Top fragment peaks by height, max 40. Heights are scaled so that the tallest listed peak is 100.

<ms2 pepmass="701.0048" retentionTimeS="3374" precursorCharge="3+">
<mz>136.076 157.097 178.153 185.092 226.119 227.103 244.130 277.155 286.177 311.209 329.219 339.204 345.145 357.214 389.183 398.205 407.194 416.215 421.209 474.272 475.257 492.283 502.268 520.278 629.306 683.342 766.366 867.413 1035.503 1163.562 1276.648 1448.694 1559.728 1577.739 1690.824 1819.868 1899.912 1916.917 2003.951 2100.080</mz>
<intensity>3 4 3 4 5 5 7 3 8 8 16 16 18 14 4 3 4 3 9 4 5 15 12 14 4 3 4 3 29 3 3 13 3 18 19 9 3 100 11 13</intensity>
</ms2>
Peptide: PSPEIEGDLQPATHGSRFY (prob. 0.99)
Molecular formula: C93H137N25O31
Precursor error: +0.6 ppm
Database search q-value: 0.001
Protein match: NADH dehydrogenase [ubiquinone] 1 alpha subcomplex subunit 8 (NDUFA8, P51970)
Protein positions: 150-168
Order taken from the database: G7-D8, L9-Q10, G15-Y19
What each peak is: [(136.08, "imm(Y)"), (157.10, "a2"), (185.09, "b2"), (226.12, "internal-QP"), (227.10, "internal-PE"), (339.20, "internal-LQP"), (398.21, "internal-QPAT"), (629.31, "y5"), (766.37, "y6"), (867.41, "y7"), (1035.50, "y9"), (1163.56, "b11"), (1276.65, "y11"), (1448.69, "y13"), (1559.73, "y14-H2O"), (1577.74, "y14"), (1690.82, "y15"), (1819.87, "y16"), (1916.92, "y17"), (2003.95, "y18")]

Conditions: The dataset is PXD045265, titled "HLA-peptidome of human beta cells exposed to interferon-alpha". The sample comes from Homo sapiens. Recorded for this sample: strain: ECN90 beta-cell line; material: pancreatic beta cells; treatment: interferon-alpha; fraction: odd HPLC fractions pool. Digestion enzyme: none used. Which instrument? Q Exactive HF.